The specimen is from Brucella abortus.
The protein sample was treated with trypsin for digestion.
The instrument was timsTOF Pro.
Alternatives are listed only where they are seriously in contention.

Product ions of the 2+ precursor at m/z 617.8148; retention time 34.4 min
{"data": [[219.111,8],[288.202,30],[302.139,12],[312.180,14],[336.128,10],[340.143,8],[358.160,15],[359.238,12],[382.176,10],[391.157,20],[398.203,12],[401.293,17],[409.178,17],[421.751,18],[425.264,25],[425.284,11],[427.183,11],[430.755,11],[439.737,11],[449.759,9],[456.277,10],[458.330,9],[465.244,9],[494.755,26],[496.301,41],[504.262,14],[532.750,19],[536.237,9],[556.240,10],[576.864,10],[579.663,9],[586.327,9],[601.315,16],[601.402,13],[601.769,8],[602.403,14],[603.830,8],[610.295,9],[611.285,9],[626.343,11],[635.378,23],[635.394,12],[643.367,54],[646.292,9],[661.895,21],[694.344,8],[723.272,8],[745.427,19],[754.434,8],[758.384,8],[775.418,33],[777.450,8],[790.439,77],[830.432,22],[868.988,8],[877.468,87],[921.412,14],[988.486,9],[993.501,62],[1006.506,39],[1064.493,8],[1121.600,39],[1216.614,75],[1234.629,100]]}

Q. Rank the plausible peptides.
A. EVESFFAIHR 0.99

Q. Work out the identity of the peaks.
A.
1234.629	precursor
877.468	y7
790.439	y6
643.367	y5
496.301	y4
1006.506	y8
494.755	y8-H2O^2
425.264	y3
358.160	b3
312.180	y2
626.343	y5-NH3
427.183	b4-H2O
382.176	int(SFF)
988.486	y8-H2O

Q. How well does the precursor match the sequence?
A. The expected m/z is 617.8144, making the error +0.7 ppm.